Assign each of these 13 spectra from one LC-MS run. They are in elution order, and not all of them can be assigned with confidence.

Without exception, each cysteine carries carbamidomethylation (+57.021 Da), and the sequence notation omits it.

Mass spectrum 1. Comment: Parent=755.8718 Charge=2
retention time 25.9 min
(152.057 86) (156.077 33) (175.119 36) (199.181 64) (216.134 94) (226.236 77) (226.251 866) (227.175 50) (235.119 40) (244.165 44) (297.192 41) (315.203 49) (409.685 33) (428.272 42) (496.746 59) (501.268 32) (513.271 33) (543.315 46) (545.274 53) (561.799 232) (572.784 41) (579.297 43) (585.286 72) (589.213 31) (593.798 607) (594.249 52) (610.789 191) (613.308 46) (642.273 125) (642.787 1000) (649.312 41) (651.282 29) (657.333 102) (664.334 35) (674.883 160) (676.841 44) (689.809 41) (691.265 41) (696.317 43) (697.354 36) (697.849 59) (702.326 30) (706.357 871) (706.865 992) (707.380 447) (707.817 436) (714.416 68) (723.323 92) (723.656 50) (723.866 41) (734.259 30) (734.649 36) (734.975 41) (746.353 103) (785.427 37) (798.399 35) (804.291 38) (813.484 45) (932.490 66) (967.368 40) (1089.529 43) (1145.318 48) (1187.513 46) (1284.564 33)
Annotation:
175.119,y(1) +R
428.272,y(3) +PR
1187.513,y(9)
1284.564,y(10) +P
642.787,y(10)^2
227.175,b(2) +LL
496.746,y(8)-H3PO4^2
1089.529,y(9)-H3PO4
545.274,y(9)-H3PO4^2
593.798,y(10)-H3PO4^2
610.789,y(10)-CH4SO^2
199.181,a(2)
723.866,precursor-CH4SO^2
First choice: LLPPPM[+15.9949]NHS[+79.9663]PRR
Confidence in the match: 0.90
Modified residues: oxidation on M6 and phosphorylation on S9; Error: +1.0 ppm; Backbone bonds with an ion: 4 of 11

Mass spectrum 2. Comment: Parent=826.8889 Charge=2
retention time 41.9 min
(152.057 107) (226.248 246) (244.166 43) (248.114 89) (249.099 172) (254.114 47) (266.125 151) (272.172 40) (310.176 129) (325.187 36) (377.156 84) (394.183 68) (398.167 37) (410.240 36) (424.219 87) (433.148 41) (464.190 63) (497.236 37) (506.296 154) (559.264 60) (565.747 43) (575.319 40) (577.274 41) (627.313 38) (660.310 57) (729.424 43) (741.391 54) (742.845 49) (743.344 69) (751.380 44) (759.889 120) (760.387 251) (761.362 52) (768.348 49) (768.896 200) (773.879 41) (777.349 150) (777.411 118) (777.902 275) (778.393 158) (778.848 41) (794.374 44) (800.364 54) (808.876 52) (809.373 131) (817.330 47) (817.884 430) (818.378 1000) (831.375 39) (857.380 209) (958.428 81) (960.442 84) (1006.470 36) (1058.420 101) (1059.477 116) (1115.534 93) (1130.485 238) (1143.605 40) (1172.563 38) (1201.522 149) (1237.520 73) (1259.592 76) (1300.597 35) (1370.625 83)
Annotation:
310.176,y(2) +YK
506.296,y(4) +PV
857.380,y(7) +PSS[+79.9663]
958.428,y(8) +T
1059.477,y(9) +T
1172.563,y(10) +L
1259.592,y(11) +S
266.125,b(2) +QH
394.183,b(3) +Q
575.319,y(5)-H3PO4
1370.625,y(12)-NH3
248.114,b(2)-H2O
249.099,b(2)-NH3
377.156,b(3)-NH3
464.190,b(4)-NH3
577.274,b(5)-NH3
777.902,precursor-H3PO4^2
817.884,precursor-H2O^2
818.378,precursor-NH3^2
First choice: QHQSLTTPSS[+79.9663]PVYK
Confidence in the match: 0.85
Close rivals: QHQSLTT[+79.9663]PSSPVYK (confidence 0.10); QHQSLTTPS[+79.9663]SPVYK (confidence 0.05)
Localization is not certain.
Modified residues: phosphorylation on S10; Error: +1.5 ppm; Backbone bonds with an ion: 8 of 13

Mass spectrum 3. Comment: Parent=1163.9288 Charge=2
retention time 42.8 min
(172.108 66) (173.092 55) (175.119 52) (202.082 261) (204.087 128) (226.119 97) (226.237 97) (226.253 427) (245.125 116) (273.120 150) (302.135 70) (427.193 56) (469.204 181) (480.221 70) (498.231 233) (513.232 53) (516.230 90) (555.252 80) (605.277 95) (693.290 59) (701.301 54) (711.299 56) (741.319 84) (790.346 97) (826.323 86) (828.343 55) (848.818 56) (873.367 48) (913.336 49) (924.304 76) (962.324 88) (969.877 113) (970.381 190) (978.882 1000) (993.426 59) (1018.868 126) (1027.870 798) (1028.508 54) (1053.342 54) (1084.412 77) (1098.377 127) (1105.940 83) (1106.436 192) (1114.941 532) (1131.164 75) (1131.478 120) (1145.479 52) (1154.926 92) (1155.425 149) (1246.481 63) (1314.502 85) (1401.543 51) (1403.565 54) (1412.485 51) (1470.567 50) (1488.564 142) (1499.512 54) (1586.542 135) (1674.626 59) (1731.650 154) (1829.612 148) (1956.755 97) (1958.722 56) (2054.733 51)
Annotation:
513.232,y(4)
924.304,y(7) +DES[+79.9663]
1053.342,y(8) +E
1412.485,y(11) +TEE
1499.512,y(12) +S
1586.542,y(13) +S
1829.612,y(16) +GGE
2054.733,y(19) +PGA
1027.870,y(19)^2
202.082,b(3) +SGG
273.120,b(4) +A
427.193,b(6) +PG
498.231,b(7) +A
555.252,b(8) +G
741.319,b(10) +GE
828.343,b(11) +S
1145.479,b(14) +STE
1403.565,b(16) +EE
1098.377,b(22)^2
711.299,y(6)-H3PO4
826.323,y(7)-H3PO4
1084.412,y(9)-H3PO4
1314.502,y(11)-H3PO4
1401.543,y(12)-H3PO4
1488.564,y(13)-H3PO4
1674.626,y(15)-H3PO4
1731.650,y(16)-H3PO4
1956.755,y(19)-H3PO4
978.882,y(19)-H3PO4^2
1018.868,y(19)-H2O^2
480.221,b(7)-H2O
245.125,a(4)
1114.941,precursor-H3PO4^2
1154.926,precursor-H2O^2
1155.425,precursor-NH3^2
226.119,GAP internal
469.204,PGAGGE internal
First choice: SGGAPGAGGESSTEEEDES[+79.9663]HDEL
Confidence in the match: 0.99
Modified residues: phosphorylation on S19; Error: +1.6 ppm; Backbone bonds with an ion: 13 of 22

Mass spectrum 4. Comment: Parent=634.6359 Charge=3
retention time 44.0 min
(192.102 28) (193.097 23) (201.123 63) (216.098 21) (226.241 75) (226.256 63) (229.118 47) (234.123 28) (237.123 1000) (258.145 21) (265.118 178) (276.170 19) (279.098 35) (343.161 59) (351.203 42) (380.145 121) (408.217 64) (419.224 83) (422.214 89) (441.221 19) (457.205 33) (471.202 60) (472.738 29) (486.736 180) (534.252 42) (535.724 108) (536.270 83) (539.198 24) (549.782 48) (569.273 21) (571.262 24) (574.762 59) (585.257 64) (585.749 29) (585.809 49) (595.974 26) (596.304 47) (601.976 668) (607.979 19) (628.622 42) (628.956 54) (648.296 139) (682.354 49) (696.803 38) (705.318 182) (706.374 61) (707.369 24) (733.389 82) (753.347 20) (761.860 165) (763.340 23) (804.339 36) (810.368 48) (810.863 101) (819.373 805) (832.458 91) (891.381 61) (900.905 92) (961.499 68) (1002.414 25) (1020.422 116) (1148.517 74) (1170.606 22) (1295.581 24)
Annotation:
351.203,y(3) +GFK
733.389,y(7)
832.458,y(8) +V
961.499,y(9) +E
549.782,y(10)^2 +H
682.354,y(13)^2 +PPA
216.098,b(2) +SQ
539.198,b(4) +S[+79.9663]R
804.339,b(7) +PPA
471.202,b(8)^2 +H
535.724,b(9)^2 +E
585.257,b(10)^2 +V
276.170,y(2)-H2O
408.217,y(8)-NH3^2
472.738,y(9)-NH3^2
441.221,b(4)-H3PO4
422.214,b(8)-H3PO4^2
486.736,b(9)-H3PO4^2
536.270,b(10)-H3PO4^2
1170.606,b(11)-H3PO4
585.809,b(11)-H3PO4^2
601.976,precursor-H3PO4^3
628.956,precursor-NH3^3
First choice: SQS[+79.9663]RPPAHEVVPGEGFK
Confidence in the match: 0.70
Close rivals: S[+79.9663]QSRPPAHEVVPGEGFK (confidence 0.25)
Localization is not certain.

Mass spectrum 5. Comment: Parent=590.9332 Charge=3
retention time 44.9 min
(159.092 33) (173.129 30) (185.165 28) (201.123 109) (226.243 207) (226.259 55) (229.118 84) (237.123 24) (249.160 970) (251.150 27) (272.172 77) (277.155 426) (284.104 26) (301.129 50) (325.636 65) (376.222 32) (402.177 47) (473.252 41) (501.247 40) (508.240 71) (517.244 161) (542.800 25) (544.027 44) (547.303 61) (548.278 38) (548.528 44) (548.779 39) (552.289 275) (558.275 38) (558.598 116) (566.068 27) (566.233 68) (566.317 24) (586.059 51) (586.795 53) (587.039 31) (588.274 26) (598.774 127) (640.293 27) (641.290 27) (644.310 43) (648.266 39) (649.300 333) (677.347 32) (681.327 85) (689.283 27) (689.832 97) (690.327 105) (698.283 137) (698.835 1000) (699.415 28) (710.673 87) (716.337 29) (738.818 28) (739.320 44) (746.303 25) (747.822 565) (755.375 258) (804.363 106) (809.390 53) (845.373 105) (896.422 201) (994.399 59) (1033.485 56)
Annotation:
272.172,y(2) +PR
325.636,y(5)^2 +PS[+79.9663]N
994.399,y(8) +SQE
566.233,y(9)^2 +H
698.283,y(11)^2 +TY
747.822,y(12)^2 +V
804.363,y(13)^2 +L
277.155,b(2) +YL
376.222,b(3) +V
552.289,y(5)-H3PO4
681.327,y(6)-H3PO4
809.390,y(7)-H3PO4
896.422,y(8)-H3PO4
1033.485,y(9)-H3PO4
517.244,y(9)-H3PO4^2
598.774,y(10)-H3PO4^2
649.300,y(11)-H3PO4^2
689.283,y(11)-H2O^2
698.835,y(12)-H3PO4^2
738.818,y(12)-H2O^2
755.375,y(13)-H3PO4^2
644.310,b(11)-H3PO4^2
249.160,a(2)
558.275,precursor-H3PO4^3
173.129,VT-CO internal
201.123,VT internal
301.129,YH internal
402.177,TYH internal
501.247,VTYH internal
739.320,y(12)-H2O^2 13C
First choice: YLVTYHSQEPS[+79.9663]NPR
Confidence in the match: 0.98
Modified residues: phosphorylation on S11; Error: +0.2 ppm; Backbone bonds with an ion: 7 of 13

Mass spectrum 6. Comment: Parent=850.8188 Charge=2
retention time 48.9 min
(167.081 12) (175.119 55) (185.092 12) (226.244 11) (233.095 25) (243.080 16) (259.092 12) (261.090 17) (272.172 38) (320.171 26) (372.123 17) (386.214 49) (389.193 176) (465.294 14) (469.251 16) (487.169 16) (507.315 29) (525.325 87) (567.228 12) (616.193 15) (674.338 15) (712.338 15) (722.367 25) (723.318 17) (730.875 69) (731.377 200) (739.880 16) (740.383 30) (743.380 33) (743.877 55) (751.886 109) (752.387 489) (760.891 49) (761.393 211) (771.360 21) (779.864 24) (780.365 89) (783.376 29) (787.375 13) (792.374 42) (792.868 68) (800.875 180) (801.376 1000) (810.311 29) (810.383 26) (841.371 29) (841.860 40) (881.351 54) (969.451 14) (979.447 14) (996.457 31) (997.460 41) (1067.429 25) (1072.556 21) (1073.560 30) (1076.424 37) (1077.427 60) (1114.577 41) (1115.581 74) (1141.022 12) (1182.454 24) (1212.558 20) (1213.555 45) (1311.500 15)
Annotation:
175.119,y(1) +R
386.214,y(3) +PN
567.228,y(4) +T[+79.9663]
810.311,y(6) +NE
881.351,y(7) +A
1067.429,y(8) +W
1182.454,y(9) +D
1311.500,y(10) +E
261.090,b(2) +EM
469.251,y(4)-H3PO4
712.338,y(6)-H3PO4
783.376,y(7)-H3PO4
969.451,y(8)-H3PO4
243.080,b(2)-H2O
372.123,b(3)-H2O
616.193,b(5)-H2O
233.095,a(2)
First choice: EMEEDWANET[+79.9663]PNR
Confidence in the match: 0.90
Modified residues: phosphorylation on T10; Error: +2.7 ppm; Backbone bonds with an ion: 9 of 12

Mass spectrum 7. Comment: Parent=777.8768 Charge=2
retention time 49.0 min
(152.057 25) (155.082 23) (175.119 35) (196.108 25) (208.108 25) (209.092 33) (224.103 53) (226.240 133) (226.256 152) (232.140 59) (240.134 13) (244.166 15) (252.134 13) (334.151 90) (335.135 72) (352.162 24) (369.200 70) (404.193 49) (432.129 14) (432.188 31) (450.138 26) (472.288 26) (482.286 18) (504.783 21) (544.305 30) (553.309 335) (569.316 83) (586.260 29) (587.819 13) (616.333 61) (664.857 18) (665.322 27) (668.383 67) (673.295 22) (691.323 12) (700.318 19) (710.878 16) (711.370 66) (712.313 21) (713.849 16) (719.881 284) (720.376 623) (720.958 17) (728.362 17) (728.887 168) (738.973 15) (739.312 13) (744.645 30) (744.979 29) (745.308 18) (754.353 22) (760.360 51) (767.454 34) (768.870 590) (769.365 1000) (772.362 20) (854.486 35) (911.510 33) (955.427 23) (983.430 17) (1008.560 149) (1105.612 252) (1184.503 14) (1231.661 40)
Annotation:
175.119,y(1) +R
232.140,y(2) +G
369.200,y(3) +H
482.286,y(4) +L
569.316,y(5) +S
668.383,y(6) +V
767.454,y(7) +V
854.486,y(8) +S
911.510,y(9) +G
1008.560,y(10) +P
504.783,y(10)^2
1105.612,y(11) +P
553.309,y(11)^2
665.322,y(13)^2 +GS[+79.9663]
713.849,y(14)^2 +P
450.138,b(4)
544.305,y(11)-H2O^2
587.819,y(12)-H3PO4^2
1231.661,y(13)-H3PO4
616.333,y(13)-H3PO4^2
664.857,y(14)-H3PO4^2
208.108,b(2)-H2O
209.092,b(2)-NH3
352.162,b(4)-H3PO4
432.129,b(4)-H2O
728.887,precursor-H3PO4^2
768.870,precursor-H2O^2
769.365,precursor-NH3^2
155.082,PG internal
252.134,PPG internal
First choice: QPGS[+79.9663]PPGSVVSLHGR
Confidence in the match: 0.99
Modified residues: phosphorylation on S4; Error: +2.5 ppm; Backbone bonds with an ion: 13 of 14

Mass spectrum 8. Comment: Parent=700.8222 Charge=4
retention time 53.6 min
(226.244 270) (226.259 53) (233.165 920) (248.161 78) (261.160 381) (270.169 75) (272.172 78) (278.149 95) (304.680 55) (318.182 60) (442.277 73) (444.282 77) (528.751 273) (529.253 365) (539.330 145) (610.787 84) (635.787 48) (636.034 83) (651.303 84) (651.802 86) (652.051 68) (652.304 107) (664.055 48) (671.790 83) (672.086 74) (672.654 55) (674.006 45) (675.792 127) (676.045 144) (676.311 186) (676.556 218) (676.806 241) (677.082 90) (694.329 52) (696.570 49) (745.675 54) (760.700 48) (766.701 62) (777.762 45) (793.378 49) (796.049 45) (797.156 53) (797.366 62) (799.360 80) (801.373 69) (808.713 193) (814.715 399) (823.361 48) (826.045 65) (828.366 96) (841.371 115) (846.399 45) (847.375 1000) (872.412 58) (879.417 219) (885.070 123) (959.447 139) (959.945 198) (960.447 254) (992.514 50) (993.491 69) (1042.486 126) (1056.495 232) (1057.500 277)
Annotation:
248.161,y(2) +TK
444.282,y(4) +PV
992.514,y(9)
799.360,y(20)^3
828.366,y(21)^3 +S
847.375,y(22)^3 +G
635.787,y(22)^4
885.070,y(23)^3 +L
664.055,y(23)^4
261.160,b(2) +FL
318.182,b(3) +G
233.165,a(2)
696.570,precursor-NH3^4
636.034,y(22)^4 13C
First choice: FLGSYDS[+79.9663]SDKEKEELSEM[+15.9949]GKPVTK
Confidence in the match: 0.30
Close rivals: FLGSYDSS[+79.9663]DKEKEELSEM[+15.9949]GKPVTK (confidence 0.25); FLGS[+79.9663]YDSSDKEKEELSEM[+15.9949]GKPVTK (confidence 0.25); FLGSY[+79.9663]DSSDKEKEELSEM[+15.9949]GKPVTK (confidence 0.05)
Localization is not certain.

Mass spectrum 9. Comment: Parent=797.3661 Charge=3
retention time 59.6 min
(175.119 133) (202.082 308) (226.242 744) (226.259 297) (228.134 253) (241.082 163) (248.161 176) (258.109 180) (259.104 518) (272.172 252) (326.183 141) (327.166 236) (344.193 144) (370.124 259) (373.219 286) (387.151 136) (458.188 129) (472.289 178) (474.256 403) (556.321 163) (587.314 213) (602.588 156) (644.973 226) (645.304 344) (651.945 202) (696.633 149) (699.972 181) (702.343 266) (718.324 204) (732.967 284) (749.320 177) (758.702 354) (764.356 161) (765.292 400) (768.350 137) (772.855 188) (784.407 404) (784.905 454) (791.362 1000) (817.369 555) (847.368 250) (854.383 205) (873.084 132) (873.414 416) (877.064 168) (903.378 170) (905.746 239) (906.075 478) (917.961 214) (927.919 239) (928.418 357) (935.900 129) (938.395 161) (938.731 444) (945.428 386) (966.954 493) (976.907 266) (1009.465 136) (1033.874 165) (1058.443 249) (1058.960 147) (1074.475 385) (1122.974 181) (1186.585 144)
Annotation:
175.119,y(1) +R
1186.585,y(11)
784.407,y(14)^2 +PQR
966.954,y(17)^2 +PST[+79.9663]
258.109,b(2) +QE
387.151,b(3) +E
458.188,b(4) +A
917.961,y(17)-H3PO4^2
241.082,b(2)-NH3
370.124,b(3)-NH3
702.343,b(13)-H3PO4^2
791.362,precursor-H2O^3
784.905,y(14)^2 13C
First choice: QEEAPST[+79.9663]PQRPLSPLGEACSR
Confidence in the match: 0.65
Close rivals: QEEAPS[+79.9663]TPQRPLSPLGEACSR (confidence 0.25)
Localization is not certain.

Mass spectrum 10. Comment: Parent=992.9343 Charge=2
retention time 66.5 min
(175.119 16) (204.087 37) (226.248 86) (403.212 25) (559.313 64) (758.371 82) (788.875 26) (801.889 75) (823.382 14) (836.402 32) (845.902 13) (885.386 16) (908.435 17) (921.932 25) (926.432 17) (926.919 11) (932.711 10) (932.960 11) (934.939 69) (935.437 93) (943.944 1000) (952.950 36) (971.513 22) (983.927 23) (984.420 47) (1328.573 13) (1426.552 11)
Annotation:
175.119,y(1) +R
403.212,y(3) +PM
559.313,y(4) +R
971.513,y(8)
758.371,y(13)^2
801.889,y(14)^2 +S
885.386,y(15)^2 +S[+79.9663]
1426.552,b(13)
836.402,y(15)-H3PO4^2
1328.573,b(13)-H3PO4
943.944,precursor-H3PO4^2
983.927,precursor-H2O^2
984.420,precursor-NH3^2
First choice: TNS[+79.9663]SPGNFESPLDRPMR
Confidence in the match: 0.75
Close rivals: TNSS[+79.9663]PGNFESPLDRPMR (confidence 0.15)
Localization is not certain.

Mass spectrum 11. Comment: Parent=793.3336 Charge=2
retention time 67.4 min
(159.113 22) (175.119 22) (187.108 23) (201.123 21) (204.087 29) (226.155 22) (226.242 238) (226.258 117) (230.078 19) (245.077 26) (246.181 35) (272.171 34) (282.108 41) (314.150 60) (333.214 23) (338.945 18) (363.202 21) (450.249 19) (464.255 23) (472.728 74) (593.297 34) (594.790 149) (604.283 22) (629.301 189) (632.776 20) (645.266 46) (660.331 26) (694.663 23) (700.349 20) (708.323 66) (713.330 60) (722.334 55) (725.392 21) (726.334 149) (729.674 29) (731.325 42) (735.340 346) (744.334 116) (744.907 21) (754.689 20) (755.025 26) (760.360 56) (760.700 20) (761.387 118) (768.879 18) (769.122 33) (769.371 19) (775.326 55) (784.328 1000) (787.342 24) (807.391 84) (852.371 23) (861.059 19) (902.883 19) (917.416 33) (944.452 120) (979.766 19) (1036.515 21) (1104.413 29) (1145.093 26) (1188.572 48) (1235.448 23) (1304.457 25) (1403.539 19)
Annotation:
246.181,y(2) +VK
333.214,y(3) +S
464.255,y(4) +M
593.297,y(5) +E
708.323,y(6) +D
807.391,y(7) +V
944.452,y(8) +H
472.728,y(8)^2
1188.572,y(10) +PF
594.790,y(10)^2
629.301,y(11)-H3PO4^2
1104.413,b(9)-H2O
1235.448,b(10)-H2O
784.328,precursor-H2O^2
159.113,SV-CO internal
187.108,SV internal
245.077,DE internal
First choice: ETS[+79.9663]PFHVDEMSVK
Confidence in the match: 0.98
Modified residues: phosphorylation on S3; Error: -0.3 ppm; Backbone bonds with an ion: 8 of 12

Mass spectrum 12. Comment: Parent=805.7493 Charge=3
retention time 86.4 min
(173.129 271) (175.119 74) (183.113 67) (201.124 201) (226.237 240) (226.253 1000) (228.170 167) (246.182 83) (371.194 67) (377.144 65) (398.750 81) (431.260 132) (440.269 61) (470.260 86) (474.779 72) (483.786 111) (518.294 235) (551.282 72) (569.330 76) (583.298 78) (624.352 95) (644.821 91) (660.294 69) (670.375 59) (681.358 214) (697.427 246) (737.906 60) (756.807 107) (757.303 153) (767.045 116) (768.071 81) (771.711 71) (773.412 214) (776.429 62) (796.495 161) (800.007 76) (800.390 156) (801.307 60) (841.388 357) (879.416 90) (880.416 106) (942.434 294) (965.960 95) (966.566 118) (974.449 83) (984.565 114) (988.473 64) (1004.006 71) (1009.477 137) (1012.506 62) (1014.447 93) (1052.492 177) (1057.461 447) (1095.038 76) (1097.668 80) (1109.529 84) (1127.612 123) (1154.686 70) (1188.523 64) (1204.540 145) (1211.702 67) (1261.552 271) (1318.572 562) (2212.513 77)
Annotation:
246.182,y(2) +VK
431.260,y(4) +GQ
518.294,y(5) +S
681.358,y(6) +Y
841.388,y(7) +C
942.434,y(8) +T
1057.461,y(9) +D
1204.540,y(10) +F
1261.552,y(11) +G
1318.572,y(12) +G
228.170,b(2) +VK
697.427,b(7)
796.495,b(8) +V
398.750,b(8)^2
984.565,b(10) +TS
1097.668,b(11) +L
1154.686,b(12) +G
1211.702,b(13) +G
440.269,b(9)-H2O^2
966.566,b(10)-H2O
483.786,b(10)-H2O^2
569.330,b(12)-NH3^2
1012.506,b(20)-H2O^2
173.129,VT-CO internal
183.113,VT-H2O internal
201.124,VT internal
371.194,PTTA internal
377.144,GGFD internal
470.260,PTTAV internal
First choice: VKPTTAVVTSLGGFDTCYSGQVK
Confidence in the match: 0.99
Modified residues: only the fixed ones; Error: +4.5 ppm; Backbone bonds with an ion: 14 of 22

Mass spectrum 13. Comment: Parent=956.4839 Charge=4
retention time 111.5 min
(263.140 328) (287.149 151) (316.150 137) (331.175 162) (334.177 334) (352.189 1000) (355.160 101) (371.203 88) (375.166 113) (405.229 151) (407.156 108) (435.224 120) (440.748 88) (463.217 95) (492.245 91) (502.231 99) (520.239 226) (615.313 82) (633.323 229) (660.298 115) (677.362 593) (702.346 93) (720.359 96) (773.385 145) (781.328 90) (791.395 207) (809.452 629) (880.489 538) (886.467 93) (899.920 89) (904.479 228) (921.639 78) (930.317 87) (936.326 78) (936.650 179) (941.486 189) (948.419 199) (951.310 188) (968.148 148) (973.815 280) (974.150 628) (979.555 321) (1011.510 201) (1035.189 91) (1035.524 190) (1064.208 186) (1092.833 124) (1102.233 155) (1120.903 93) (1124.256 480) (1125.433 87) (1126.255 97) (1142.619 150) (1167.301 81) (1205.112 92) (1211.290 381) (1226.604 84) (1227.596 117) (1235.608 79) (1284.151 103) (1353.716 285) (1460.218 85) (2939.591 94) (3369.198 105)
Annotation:
371.203,y(3) +SHK
809.452,y(7)
405.229,y(7)^2
880.489,y(8) +A
440.748,y(8)^2
979.555,y(9) +V
1142.619,y(10) +Y
1353.716,y(12) +PN
677.362,y(12)^2
1460.218,y(26)^2
973.815,y(26)^3
1011.510,y(27)^3 +L
1035.189,y(28)^3 +A
1064.208,y(29)^3 +S
1120.903,y(31)^3 +GL
316.150,b(3) +ISD
463.217,b(4) +F
520.239,b(5) +G
633.323,b(6) +L
720.359,b(7) +S
791.395,b(8) +A
904.479,b(9) +L
1235.608,b(23)^2
502.231,b(5)-H2O
615.313,b(6)-H2O
702.346,b(7)-H2O
773.385,b(8)-H2O
886.467,b(9)-H2O
1226.604,b(23)-H2O^2
435.224,a(4)
492.245,a(5)
263.140,YV internal
334.177,YVA internal
355.160,PEQ internal
375.166,PNY internal
407.156,SDFG internal
974.150,y(26)^3 13C
1035.524,y(28)^3 13C
First choice: ISDFGLSALPEQGVTILKTTCGT[+79.9663]PNYVAPEVLSHK
Confidence in the match: 0.35
Close rivals: ISDFGLSALPEQGVT[+79.9663]ILKTTCGTPNYVAPEVLSHK (confidence 0.25); ISDFGLSALPEQGVTILKTT[+79.9663]CGTPNYVAPEVLSHK (confidence 0.20); ISDFGLSALPEQGVTILKT[+79.9663]TCGTPNYVAPEVLSHK (confidence 0.15)
Localization is not certain.
Protein's organism: Arabidopsis thaliana

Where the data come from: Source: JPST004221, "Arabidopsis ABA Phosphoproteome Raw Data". The specimen is from Arabidopsis thaliana. The study tracks how the Arabidopsis phosphoproteome responds to abscisic acid over time in shoots and roots. Two-week-old wild-type Col-0 seedlings were treated with 50 µM ABA for 0, 15, 30 and 90 min, with three independent biological replicates per condition. Experimental condition: strain: Col-0; genotype: wild type; material: root; treatment: abscisic acid (ABA); dose: 50 µM; time: 0 min; extract: phosphopeptide enrichment (HAMMOC). The digesting enzyme was trypsin. Precursors were fragmented using HCD; instrument: Q Exactive.